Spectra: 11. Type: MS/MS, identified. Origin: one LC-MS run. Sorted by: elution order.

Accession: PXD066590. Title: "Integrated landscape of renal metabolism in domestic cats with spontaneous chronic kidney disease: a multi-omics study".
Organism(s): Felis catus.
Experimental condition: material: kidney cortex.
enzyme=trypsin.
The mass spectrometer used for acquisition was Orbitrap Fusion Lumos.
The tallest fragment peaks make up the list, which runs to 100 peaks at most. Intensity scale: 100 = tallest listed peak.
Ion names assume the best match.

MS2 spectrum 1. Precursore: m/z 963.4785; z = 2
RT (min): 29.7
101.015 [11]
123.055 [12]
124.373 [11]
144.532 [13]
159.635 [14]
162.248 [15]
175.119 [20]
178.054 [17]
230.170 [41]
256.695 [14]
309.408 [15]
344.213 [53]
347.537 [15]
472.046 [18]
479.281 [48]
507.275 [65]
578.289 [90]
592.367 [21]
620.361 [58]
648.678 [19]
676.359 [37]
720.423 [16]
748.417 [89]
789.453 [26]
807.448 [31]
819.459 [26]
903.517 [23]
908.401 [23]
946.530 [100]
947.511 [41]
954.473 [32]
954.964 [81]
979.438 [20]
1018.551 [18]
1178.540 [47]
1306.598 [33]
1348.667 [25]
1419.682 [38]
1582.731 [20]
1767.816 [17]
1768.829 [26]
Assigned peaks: 175.119: y1; 578.289: y5; 908.401: y8; 979.438: y9; 1178.540: y11; 1306.598: y12; 1419.682: y13; 1582.731: y14; 344.213: b1; 507.275: b2; 620.361: b3; 748.417: b4; 819.459: b5; 947.511: b6; 1018.551: b7; 1348.667: b10; 479.281: a2; 592.367: a3; 720.423: a4; 954.473: precursor-H2O++; 954.964: precursor-NH3++; 230.170: intact tag
ID: [+229.1629]-NYLQAQASQDSTSQR 99%
Error: -0.9 ppm | Cleavages seen: 9 of 14 | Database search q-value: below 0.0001

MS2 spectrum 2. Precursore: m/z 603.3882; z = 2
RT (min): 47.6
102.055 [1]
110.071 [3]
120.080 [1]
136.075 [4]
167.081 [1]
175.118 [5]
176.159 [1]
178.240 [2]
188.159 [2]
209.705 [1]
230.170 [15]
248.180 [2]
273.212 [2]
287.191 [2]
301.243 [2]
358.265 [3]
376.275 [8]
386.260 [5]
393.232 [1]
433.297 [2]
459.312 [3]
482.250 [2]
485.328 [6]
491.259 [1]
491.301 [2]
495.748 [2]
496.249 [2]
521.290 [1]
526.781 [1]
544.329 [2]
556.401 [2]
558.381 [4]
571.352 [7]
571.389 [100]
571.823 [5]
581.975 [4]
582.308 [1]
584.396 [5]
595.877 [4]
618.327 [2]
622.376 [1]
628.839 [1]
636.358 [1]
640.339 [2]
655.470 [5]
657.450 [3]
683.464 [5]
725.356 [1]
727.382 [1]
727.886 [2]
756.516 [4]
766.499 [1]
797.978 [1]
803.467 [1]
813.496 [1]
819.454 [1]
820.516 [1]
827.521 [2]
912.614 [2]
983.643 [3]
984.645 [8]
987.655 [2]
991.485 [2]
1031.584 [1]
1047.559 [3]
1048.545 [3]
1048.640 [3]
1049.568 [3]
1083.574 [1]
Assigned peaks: 376.275: y1; 622.376: y3; 820.516: y5; 287.191: b1; 386.260: b2; 485.328: b3; 584.396: b4; 683.464: b5; 459.312: y2-CH4SO; 558.381: y3-CH4SO; 657.450: y4-CH4SO; 756.516: y5-CH4SO; 766.499: b6-CH4SO; 358.265: a2; 556.401: a4; 655.470: a5; 571.389: precursor-CH4SO++; 230.170: intact tag
ID: [+229.1629]-GVVVVM[+15.9949]K[+229.1629] 90%
Error: -0.1 ppm | Cleavages seen: 6 of 6 | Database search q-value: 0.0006

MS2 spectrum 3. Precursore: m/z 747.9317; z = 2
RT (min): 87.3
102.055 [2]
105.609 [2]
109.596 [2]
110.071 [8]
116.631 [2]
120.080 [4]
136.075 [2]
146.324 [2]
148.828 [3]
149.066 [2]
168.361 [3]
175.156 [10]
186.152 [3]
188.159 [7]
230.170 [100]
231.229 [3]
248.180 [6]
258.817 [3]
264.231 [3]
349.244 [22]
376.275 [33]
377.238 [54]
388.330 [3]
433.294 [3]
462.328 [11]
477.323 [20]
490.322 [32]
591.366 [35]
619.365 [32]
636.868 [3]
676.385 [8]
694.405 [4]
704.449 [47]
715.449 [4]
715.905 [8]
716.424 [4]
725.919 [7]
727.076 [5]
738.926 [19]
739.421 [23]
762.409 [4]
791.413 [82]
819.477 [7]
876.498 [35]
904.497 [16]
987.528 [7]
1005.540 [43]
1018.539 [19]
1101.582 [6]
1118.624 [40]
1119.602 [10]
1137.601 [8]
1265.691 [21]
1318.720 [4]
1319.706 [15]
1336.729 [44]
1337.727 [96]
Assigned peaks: 376.275: y1; 477.323: y2; 591.366: y3; 704.449: y4; 819.477: y5; 876.498: y6; 1005.540: y7; 1118.624: y8; 377.238: b1; 490.322: b2; 619.365: b3; 676.385: b4; 791.413: b5; 904.497: b6; 1018.539: b7; 987.528: y7-H2O; 1101.582: b8-H2O; 349.244: a1; 462.328: a2; 738.926: precursor-H2O++; 739.421: precursor-NH3++; 102.055: E immonium; 120.080: F immonium; 230.170: intact tag
ID: [+229.1629]-FIEGDINTK[+229.1629] 99%
Error: -0.5 ppm | Cleavages seen: 8 of 8 | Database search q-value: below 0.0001

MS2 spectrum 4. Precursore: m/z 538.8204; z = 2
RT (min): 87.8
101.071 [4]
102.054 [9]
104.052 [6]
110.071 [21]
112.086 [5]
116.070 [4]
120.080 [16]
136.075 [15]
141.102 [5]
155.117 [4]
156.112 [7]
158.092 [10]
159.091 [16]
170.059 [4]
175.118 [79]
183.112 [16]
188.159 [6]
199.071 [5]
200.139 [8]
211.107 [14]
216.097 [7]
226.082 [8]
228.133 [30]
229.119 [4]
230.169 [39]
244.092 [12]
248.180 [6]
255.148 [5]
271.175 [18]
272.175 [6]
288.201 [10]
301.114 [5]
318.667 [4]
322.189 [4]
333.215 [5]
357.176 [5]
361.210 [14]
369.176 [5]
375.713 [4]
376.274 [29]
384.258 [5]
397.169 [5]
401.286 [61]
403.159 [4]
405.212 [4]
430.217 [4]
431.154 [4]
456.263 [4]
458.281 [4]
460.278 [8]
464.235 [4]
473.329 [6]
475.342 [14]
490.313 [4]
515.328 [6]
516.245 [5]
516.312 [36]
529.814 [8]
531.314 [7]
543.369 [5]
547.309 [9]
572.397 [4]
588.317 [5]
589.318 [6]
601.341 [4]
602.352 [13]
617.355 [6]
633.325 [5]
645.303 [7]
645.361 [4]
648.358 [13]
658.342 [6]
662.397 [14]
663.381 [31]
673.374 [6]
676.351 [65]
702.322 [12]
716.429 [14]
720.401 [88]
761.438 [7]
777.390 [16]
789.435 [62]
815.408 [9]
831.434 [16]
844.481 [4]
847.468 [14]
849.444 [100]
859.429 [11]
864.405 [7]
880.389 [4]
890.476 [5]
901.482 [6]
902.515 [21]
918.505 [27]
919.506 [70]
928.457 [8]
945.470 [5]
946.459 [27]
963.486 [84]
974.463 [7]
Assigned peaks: 175.118: y1; 288.201: y2; 401.286: y3; 617.355: y5; 716.429: y6; 361.210: b1; 460.278: b2; 547.309: b3; 676.351: b4; 789.435: b5; 902.515: b6; 158.092: y1-NH3; 271.175: y2-NH3; 384.258: y3-NH3; 658.342: b4-H2O; 333.215: a1; 648.358: a4; 761.438: a5; 529.814: precursor-H2O++; 102.054: E immonium; 104.052: M immonium; 112.086: R-NH3 immonium; 230.169: intact tag
ID: [+229.1629]-MVSELLR 98%
Error: -0.0 ppm | Cleavages seen: 6 of 6 | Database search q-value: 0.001

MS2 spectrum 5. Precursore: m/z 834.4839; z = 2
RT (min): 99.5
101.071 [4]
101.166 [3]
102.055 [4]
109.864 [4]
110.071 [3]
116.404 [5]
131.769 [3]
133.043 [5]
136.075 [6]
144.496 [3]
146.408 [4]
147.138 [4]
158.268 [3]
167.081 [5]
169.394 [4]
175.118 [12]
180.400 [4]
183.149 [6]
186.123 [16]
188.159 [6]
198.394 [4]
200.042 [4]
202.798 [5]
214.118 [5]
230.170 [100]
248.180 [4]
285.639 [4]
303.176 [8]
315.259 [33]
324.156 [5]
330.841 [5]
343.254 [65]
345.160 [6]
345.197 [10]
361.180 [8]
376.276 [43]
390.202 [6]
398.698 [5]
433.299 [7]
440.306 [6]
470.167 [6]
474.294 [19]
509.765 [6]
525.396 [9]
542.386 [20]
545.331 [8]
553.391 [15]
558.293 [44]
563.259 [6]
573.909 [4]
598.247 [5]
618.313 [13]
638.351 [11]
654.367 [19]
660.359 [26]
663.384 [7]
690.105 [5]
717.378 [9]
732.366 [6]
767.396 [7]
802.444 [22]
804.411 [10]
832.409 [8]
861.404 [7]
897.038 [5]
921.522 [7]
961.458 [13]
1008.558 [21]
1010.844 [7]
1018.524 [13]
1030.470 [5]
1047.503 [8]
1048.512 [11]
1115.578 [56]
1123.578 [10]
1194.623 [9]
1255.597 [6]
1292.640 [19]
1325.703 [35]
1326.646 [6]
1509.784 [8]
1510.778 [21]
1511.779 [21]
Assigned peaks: 376.276: y1; 433.299: y2; 663.384: y4; 1018.524: y7; 509.765: y7++; 1115.578: y8; 558.293: y8++; 1325.703: y10; 343.254: b1; 440.306: b2; 553.391: b3; 315.259: a1; 525.396: a3; 324.156: int. PPE; 102.055: E immonium; 230.170: intact tag
ID: [+229.1629]-LPLPPEETEGK[+229.1629] 99%
Error: -0.9 ppm | Cleavages seen: 7 of 10 | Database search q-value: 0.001

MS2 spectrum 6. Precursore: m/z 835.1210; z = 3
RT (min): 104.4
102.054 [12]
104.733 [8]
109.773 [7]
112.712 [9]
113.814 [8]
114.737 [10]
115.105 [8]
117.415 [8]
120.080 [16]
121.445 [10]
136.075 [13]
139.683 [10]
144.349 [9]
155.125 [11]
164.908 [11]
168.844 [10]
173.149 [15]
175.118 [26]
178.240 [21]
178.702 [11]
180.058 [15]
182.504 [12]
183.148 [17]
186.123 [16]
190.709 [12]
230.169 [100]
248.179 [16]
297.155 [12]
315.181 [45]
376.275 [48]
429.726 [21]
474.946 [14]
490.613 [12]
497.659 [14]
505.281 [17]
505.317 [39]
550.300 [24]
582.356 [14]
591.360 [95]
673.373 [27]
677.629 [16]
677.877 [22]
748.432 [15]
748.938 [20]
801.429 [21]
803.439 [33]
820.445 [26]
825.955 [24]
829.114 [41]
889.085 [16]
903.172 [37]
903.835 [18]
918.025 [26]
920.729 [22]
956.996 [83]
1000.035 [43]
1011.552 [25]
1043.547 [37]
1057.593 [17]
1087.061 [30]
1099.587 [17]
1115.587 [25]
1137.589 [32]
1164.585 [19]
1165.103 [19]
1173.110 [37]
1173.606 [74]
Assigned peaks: 175.118: y1; 591.360: y5; 803.439: y7; 1000.035: y20++; 1043.547: y21++; 1087.061: y22++; 505.281: b3; 673.373: b5; 801.429: b6; 956.996: b18++; 1115.587: b21++; 1165.103: b22++; 829.114: precursor-H2O+++; 297.155: int. PAQ; 120.080: F immonium; 230.169: intact tag
ID: [+229.1629]-TSSPAQGAGTSVSALRPDLGFVR 90%
Error: +0.7 ppm | Cleavages seen: 9 of 22 | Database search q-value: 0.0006

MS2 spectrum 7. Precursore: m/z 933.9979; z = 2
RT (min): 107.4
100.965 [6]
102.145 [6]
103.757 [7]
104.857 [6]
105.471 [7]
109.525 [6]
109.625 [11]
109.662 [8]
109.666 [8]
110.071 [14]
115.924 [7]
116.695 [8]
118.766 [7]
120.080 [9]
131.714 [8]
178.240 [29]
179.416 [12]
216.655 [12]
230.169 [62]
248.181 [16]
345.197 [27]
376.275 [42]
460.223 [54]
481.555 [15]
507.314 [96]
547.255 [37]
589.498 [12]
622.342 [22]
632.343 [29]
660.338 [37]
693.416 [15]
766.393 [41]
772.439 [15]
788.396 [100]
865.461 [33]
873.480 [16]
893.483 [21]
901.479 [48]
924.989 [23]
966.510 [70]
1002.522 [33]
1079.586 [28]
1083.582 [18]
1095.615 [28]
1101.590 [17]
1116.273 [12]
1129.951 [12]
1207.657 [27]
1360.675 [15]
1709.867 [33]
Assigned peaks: 376.275: y1; 507.314: y2; 622.342: y3; 766.393: y5; 865.461: y6; 966.510: y7; 1079.586: y8; 1207.657: y9; 345.197: b1; 460.223: b2; 547.255: b3; 660.338: b4; 788.396: b5; 901.479: b6; 1002.522: b7; 1101.590: b8; 1360.675: b11; 1083.582: b8-H2O; 632.343: a4; 873.480: a6; 924.989: precursor-H2O++; 230.169: intact tag
ID: [+229.1629]-DDSIQITVGSDMK[+229.1629] 99%
Error: +0.1 ppm | Cleavages seen: 11 of 12 | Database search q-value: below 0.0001

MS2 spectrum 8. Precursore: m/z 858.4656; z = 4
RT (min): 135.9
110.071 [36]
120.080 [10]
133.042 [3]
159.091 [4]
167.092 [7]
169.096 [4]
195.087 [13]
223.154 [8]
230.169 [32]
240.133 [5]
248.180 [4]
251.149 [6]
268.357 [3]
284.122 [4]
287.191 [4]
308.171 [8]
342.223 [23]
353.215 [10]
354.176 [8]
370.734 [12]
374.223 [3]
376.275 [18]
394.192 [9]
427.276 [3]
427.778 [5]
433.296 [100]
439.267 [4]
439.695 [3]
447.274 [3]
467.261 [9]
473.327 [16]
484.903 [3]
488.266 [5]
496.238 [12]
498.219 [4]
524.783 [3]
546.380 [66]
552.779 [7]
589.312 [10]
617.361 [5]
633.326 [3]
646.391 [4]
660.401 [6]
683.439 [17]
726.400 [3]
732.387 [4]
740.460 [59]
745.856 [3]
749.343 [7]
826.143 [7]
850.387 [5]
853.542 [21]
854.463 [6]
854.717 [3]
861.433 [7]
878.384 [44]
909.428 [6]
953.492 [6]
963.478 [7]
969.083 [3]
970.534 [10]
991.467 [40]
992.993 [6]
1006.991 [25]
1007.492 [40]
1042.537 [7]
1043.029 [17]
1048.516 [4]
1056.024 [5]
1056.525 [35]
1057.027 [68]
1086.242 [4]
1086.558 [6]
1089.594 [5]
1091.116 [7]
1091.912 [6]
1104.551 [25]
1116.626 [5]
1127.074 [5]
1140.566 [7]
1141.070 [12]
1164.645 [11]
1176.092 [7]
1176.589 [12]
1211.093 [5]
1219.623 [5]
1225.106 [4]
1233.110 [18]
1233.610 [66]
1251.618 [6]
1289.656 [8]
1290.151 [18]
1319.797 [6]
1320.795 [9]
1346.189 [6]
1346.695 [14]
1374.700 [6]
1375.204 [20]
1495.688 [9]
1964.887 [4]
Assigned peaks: 376.275: y1; 433.296: y2; 546.380: y3; 683.439: y4; 342.223: y4++; 740.460: y5; 370.734: y5++; 853.542: y6; 427.276: y6++; 1319.797: y11; 660.401: y11++; 287.191: b1; 374.223: b2; 488.266: b3; 589.312: b4; 749.343: b5; 878.384: b6; 991.467: b7; 1104.551: b8; 1251.618: b9; 1495.688: b11; 1006.991: b13++; 1056.525: b14++; 1140.566: b16++; 1176.092: b17++; 1233.110: b18++; 1289.656: b19++; 1346.189: b20++; 1374.700: b21++; 1233.610: b9-H2O; 850.387: a6; 963.478: a7; 167.092: int. GH-CO; 169.096: int. PA; 195.087: int. GH; 223.154: int. HL-CO; 240.133: int. PAA; 251.149: int. HL; 308.171: int. LGH; 354.176: int. PAAN; 467.261: int. PAANI; 617.361: int. C[+57.0215]K[+229.1629]V; 633.326: int. DC[+57.0215]K[+229.1629]; 732.387: int. DC[+57.0215]K[+229.1629]V; 110.071: H immonium; 120.080: F immonium; 133.042: C(cam) immonium; 230.169: intact tag; 1007.492: b13++ isotope; 1057.027: b14++ isotope; 1141.070: b16++ isotope; 1176.589: b17++ isotope; 1290.151: b19++ isotope; 1320.795: y11 isotope; 1346.695: b20++ isotope
ID: [+229.1629]-GSNTC[+57.0215]ELIFEDC[+57.0215]K[+229.1629]VPAANILGHLGK[+229.1629] 99%
Error: -0.7 ppm | Cleavages seen: 21 of 24 | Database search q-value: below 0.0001

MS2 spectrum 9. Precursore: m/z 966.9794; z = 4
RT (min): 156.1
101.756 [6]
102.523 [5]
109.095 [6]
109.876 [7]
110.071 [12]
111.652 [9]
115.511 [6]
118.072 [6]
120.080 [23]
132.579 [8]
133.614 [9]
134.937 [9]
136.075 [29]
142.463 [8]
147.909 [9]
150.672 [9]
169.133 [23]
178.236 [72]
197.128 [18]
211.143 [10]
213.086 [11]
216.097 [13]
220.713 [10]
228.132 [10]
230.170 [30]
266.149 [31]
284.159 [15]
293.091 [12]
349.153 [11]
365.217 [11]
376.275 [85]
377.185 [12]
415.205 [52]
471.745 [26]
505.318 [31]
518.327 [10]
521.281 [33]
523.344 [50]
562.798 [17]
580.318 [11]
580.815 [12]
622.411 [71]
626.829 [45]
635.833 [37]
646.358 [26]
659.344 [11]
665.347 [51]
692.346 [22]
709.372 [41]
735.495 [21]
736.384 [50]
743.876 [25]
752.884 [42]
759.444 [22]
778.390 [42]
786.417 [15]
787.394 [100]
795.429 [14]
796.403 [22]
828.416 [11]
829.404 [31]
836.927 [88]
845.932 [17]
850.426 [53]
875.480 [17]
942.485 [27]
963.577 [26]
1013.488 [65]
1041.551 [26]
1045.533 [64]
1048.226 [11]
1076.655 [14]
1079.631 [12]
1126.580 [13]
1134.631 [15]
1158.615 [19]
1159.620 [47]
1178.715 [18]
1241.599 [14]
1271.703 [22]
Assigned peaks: 376.275: y1; 505.318: y2; 665.347: y3; 736.384: y4; 850.426: y5; 1013.488: y6; 1126.580: y7; 1241.599: y8; 692.346: b4; 829.404: b5; 415.205: b5++; 942.485: b6; 471.745: b6++; 1041.551: b7; 521.281: b7++; 635.833: b9++; 709.372: b10++; 752.884: b11++; 796.403: b12++; 845.932: b13++; 562.798: b8-H2O++; 626.829: b9-H2O++; 743.876: b11-H2O++; 787.394: b12-H2O++; 836.927: b13-H2O++; 169.133: int. VP-CO; 197.128: int. VP; 266.149: int. SVP-H2O; 284.159: int. SVP; 110.071: H immonium; 120.080: F immonium; 136.075: Y immonium; 230.170: intact tag
ID: [+229.1629]-DAFEHIVTQFSSVPVSVVSDSYDIYNAC[+57.0215]EK[+229.1629] 99%
Error: -2.2 ppm | Cleavages seen: 17 of 29 | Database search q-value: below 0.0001

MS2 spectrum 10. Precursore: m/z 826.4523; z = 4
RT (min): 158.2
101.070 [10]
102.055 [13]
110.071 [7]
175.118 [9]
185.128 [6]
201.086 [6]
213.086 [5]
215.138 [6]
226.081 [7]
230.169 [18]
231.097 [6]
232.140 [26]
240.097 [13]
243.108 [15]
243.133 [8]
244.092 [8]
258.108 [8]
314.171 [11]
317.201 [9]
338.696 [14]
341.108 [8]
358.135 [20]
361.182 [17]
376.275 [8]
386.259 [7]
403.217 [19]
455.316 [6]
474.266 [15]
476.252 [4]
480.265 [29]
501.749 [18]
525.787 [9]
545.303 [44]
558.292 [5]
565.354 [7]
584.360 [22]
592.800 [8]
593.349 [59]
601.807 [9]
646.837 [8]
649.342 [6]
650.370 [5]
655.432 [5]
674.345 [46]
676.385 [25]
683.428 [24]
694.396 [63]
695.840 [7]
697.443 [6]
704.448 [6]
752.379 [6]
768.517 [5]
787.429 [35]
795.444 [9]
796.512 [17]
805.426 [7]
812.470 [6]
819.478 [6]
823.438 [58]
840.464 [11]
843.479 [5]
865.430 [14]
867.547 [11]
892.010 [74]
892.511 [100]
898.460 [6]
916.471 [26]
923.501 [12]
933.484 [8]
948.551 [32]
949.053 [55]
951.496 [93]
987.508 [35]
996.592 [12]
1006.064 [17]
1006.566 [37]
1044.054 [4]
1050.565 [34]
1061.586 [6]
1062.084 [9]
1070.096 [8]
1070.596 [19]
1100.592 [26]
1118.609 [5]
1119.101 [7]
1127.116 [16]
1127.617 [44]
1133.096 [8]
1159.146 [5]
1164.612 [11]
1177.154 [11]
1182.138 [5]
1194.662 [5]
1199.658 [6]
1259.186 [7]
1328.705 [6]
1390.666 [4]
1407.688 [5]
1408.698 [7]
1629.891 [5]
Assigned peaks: 175.118: y1; 232.140: y2; 361.182: y3; 474.266: y4; 545.303: y5; 674.345: y6; 787.429: y7; 916.471: y8; 987.508: y9; 1100.592: y10; 1199.658: y11; 1328.705: y12; 843.479: y13++; 892.010: y14++; 948.551: y15++; 1006.064: y16++; 1070.096: y17++; 1127.116: y18++; 317.201: b1; 480.265: b2; 593.349: b3; 694.396: b4; 823.438: b5; 951.496: b6; 1050.565: b7; 1164.612: b8; 1407.688: b10; 898.460: y8-H2O; 1061.586: y17-NH3++; 1118.609: y18-NH3++; 676.385: b4-H2O; 805.426: b5-H2O; 933.484: b6-H2O; 1390.666: b10-NH3; 1044.054: b14-NH3++; 565.354: a3; 795.444: a5; 923.501: a6; 185.128: int. LA; 201.086: int. AE; 213.086: int. TE-H2O; 215.138: int. LT; 231.097: int. TE; 240.097: int. EQ-H2O; 243.108: int. NQ; 243.133: int. EL; 244.092: int. QD; 258.108: int. EQ; 314.171: int. LAE; 358.135: int. NQD; 455.316: int. PK[+229.1629]; 584.360: int. PK[+229.1629]E; 683.428: int. DLPK[+229.1629]; 697.443: int. LPK[+229.1629]E; 796.512: int. PK[+229.1629]EVL; 867.547: int. PK[+229.1629]EVLA; 101.070: Q immonium; 102.055: E immonium; 230.169: intact tag; 892.511: y14++ isotope; 949.053: y15++ isotope; 1006.566: y16++ isotope; 1062.084: y17-NH3++ isotope; 1070.596: y17++ isotope; 1408.698: b10 isotope
ID: [+229.1629]-SYLTEQVNQDLPK[+229.1629]EVLAELEALEGR 99%
Error: -0.3 ppm | Cleavages seen: 24 of 24 | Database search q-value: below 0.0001

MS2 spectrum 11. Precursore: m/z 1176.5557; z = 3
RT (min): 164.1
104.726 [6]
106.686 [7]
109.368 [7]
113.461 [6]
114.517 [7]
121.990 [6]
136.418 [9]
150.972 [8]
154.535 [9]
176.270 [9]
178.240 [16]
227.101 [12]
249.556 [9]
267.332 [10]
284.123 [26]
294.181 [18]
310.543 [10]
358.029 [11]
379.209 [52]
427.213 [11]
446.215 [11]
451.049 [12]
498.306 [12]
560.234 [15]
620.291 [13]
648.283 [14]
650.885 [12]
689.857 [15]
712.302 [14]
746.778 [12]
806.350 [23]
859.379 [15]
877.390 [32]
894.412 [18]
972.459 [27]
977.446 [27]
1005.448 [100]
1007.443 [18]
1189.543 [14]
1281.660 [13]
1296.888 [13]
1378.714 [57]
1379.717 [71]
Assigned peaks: 379.209: y3; 712.302: y6; 859.379: y7; 972.459: y8; 1281.660: y11; 1378.714: y12; 689.857: y12++; 648.283: b3; 806.350: b5; 877.390: b6; 1005.448: b7; 1189.543: b9; 620.291: a3; 977.446: a7; 227.101: int. PE; 284.123: int. PEG; 294.181: int. PPV; 560.234: int. PEGFE; 1379.717: y12 isotope
ID: [+229.1629]-EEC[+57.0215]GTAQPSQC[+57.0215]PEGFELPPVILFSMDGFR 90%
Error: +1.2 ppm | Cleavages seen: 11 of 28 | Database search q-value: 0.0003